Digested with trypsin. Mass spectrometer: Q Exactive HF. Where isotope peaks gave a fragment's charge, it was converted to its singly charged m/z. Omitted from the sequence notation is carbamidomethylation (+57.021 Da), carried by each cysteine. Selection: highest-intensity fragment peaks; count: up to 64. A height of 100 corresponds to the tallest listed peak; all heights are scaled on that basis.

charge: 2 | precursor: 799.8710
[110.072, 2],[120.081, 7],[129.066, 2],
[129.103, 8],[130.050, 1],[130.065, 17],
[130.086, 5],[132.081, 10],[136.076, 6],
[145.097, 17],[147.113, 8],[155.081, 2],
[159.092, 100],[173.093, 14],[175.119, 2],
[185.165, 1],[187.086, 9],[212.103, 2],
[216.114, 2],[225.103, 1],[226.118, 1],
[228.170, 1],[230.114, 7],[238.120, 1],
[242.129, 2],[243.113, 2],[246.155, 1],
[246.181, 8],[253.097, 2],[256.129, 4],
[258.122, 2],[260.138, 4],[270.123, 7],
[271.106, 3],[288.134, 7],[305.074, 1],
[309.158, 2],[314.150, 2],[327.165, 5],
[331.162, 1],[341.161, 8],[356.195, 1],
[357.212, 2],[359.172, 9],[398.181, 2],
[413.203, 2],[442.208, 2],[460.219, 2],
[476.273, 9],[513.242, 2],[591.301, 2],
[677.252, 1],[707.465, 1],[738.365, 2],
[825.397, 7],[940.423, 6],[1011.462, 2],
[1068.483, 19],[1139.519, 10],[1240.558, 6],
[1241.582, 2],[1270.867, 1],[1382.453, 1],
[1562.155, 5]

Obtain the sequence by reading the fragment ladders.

Precursor at m/z 799.8710 and 2+, hence neutral mass 1597.727 Da.

Reading the y ions from the C-terminus, with water plus a proton (19.018) as the start:
y1 147.113: +128.095 = K
y2 246.181: +99.068 = V
y4 476.273: +230.092 = a gap, perhaps E + T, or M + V
y5 591.301: +115.028 = D
y6 738.365: +147.064 = F
y7 825.397: +87.032 = S
y8 940.423: +115.026 = D
y9 1011.462: +71.039 = A
y10 1068.483: +57.021 = G
y11 1139.519: +71.036 = A
y12 1240.558: +101.039 = T
How far from the last y ion to MH+? 358.18 = an unresolved gap

Stepping through the b ions from the N-terminus, beginning from a proton (1.007):
b2 173.093: +172.086 = a gap, perhaps A + T
b3 359.172: +186.079 = W
b4 460.219: +101.047 = T

What the steps support is {172.086}WTAGADSFD{230.092}VK; they leave the rest open.

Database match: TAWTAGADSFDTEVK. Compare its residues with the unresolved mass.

172.086 = TA (calculated 172.085)
230.092 = TE (calculated 230.090)
Calculated mass 1597.726 Da; observed 1597.727 Da.

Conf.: 99%
Peaks accounted for: 159.09 = Imm-W, 1068.48 = y10, 145.10 = a2, 173.09 = b2, 1139.52 = y11, 476.27 = y4, 359.17 = b3, 129.10 = y1-H2O, 147.11 = y1, 341.16 = b3-H2O, 246.18 = y2, 288.13 = int WT, 230.11 = int TAG, 825.40 = y7, 270.12 = int WT-H2O, 120.08 = Imm-F, 1240.56 = y12, 940.42 = y8, 130.09 = y1-NH3, 260.14 = int WT-CO, 129.07 = int AG, 413.20 = y7^2+, 442.21 = b4-H2O, 155.08 = b2-H2O, 591.30 = y5, 212.10 = int TAG-H2O, 460.22 = b4, 1011.46 = y9, 357.21 = y3-H2O, 258.12 = int AW, 738.37 = y6, 513.24 = b5-H2O, 228.17 = y2-H2O